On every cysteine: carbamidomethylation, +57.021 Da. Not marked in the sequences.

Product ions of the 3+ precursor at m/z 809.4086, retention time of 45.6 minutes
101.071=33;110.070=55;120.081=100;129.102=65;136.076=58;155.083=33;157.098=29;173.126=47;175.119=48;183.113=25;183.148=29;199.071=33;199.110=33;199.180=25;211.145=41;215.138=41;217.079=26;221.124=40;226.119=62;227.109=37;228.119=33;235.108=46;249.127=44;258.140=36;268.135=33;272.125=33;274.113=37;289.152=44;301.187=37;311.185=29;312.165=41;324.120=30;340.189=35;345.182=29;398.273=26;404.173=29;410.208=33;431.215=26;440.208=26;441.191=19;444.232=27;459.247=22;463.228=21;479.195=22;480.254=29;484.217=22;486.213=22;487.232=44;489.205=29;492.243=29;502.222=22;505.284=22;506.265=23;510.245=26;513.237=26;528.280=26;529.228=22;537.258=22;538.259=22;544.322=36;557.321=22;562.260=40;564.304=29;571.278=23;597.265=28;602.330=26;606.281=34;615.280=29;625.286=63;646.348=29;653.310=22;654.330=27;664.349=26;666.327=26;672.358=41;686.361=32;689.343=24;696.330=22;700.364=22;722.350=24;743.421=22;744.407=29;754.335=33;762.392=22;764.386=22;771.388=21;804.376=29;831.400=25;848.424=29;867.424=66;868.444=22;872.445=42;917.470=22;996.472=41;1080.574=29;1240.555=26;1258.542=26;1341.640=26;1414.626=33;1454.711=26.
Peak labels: 175.119 -> y1, 538.259 -> y4, 625.286 -> y5, 754.335 -> y6, 867.424 -> y7, 996.472 -> y8, 1258.542 -> y10, 1414.626 -> y12, 398.273 -> b4, 1240.555 -> y10-H2O, 211.145 -> b2-NH3, 771.388 -> b15-H2O 2+, 120.081 -> F immonium, 136.076 -> Y immonium
First choice: KVAVPYSPAVGVDFELESFSER, 90%
Molecular formula: C111H168N26O35
Share of listed intensity explained: 19%
Backbone bonds with an ion: 9 of 21
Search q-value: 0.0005
Species: Oryctolagus cuniculus

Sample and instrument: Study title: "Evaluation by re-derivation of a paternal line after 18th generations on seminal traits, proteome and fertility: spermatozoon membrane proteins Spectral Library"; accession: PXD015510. This one is from Oryctolagus cuniculus cuniculus. Pooled sperm membrane protein extracts resolved by 1D SDS-PAGE, 5 gel slices in-gel trypsin digested; nanoLC C18 30-min gradient on TripleTOF 5600, data-dependent acquisition for SWATH spectral library. Recorded for this sample: strain: paternal line R; material: spermatozoa. Protease used: trypsin. Measurements were performed with TripleTOF 5600 as the instrument.